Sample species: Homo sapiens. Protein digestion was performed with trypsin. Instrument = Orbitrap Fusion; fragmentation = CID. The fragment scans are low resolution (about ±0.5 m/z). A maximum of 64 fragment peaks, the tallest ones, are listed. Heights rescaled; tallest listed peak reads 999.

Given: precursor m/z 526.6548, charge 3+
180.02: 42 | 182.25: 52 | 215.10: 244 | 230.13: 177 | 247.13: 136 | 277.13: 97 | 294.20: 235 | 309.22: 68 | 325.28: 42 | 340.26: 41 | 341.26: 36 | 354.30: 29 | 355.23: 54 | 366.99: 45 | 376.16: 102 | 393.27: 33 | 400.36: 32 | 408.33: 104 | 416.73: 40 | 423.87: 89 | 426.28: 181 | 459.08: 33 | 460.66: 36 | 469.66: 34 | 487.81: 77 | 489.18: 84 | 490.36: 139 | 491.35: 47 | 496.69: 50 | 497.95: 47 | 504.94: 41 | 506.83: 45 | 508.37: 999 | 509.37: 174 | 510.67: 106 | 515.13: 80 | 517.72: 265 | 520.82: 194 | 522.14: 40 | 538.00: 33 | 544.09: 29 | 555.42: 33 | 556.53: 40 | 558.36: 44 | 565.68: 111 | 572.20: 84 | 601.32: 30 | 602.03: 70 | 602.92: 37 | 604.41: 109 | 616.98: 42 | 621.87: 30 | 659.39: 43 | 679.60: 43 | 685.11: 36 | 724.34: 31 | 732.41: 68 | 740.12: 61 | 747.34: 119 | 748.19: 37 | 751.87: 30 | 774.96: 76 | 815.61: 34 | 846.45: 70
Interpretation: [TMT6plex]-FWLAVQDLK[TMT6plex] - 0.98
Chemical formula: C71[13C]8H122N14[15N]2O17 | Precursor mass error: +2.7 ppm | Matched intensity: 33% | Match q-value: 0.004 | Species: Homo sapiens | Neutral mass: 1576.943 Da
Marked peaks: 376.16 = y1 | 423.87 = b5++ | 489.18 = y2 | 508.37 = y7++ | 520.82 = precursor-H2O+++ | 601.32 = y8++ | 604.41 = y3 | 732.41 = y4 | 747.34 = b4 | 748.19 = b4 isotope | 846.45 = b5